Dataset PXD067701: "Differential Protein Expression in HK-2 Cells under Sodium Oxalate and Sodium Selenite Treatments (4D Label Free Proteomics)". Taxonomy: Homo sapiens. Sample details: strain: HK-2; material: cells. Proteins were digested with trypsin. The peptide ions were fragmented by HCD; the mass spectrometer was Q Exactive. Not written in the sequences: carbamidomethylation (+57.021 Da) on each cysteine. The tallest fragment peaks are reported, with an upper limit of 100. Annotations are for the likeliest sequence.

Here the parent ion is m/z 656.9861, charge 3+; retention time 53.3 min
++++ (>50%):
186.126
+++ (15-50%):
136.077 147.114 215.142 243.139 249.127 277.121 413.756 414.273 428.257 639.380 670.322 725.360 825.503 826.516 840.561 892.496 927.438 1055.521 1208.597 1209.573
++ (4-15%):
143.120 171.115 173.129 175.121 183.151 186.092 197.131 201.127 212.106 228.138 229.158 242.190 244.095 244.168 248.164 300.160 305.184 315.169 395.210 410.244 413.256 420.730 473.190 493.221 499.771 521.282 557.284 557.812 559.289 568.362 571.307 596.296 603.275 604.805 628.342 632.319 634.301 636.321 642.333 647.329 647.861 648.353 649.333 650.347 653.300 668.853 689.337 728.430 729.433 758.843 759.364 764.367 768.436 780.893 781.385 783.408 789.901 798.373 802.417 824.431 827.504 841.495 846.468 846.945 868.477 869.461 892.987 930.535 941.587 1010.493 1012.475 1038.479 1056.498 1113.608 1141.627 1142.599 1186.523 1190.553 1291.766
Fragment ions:
| m/z | ion |
|---|---|
| 147.114 | y1 +K |
| 248.164 | y2 +T |
| 521.282 | y4 +CL |
| 649.333 | y5 +Q |
| 764.367 | y6 +D |
| 927.438 | y7 +Y |
| 1186.523 | y9 +MQ |
| 228.138 | b2 +IN |
| 670.322 | b6 |
| 783.408 | b7 +L |
| 632.319 | y5-NH3 |
| 1038.479 | y8-NH3 |
| 798.373 | y13-NH3++ |
| 653.300 | b6-NH3 |
| 136.077 | Y immonium |
Peptide matches:
* INEANQLMQYDQCLTK [90%]
PTMs: only the fixed ones
Theoretical neutral mass: 1967.9081 Da
Matched intensity: 14%
Bond coverage: 9 of 15
Protein's organism: Homo sapiens
Stretches of unproven order: I1-N2, E3-Q6, M8-Q9, C13-L14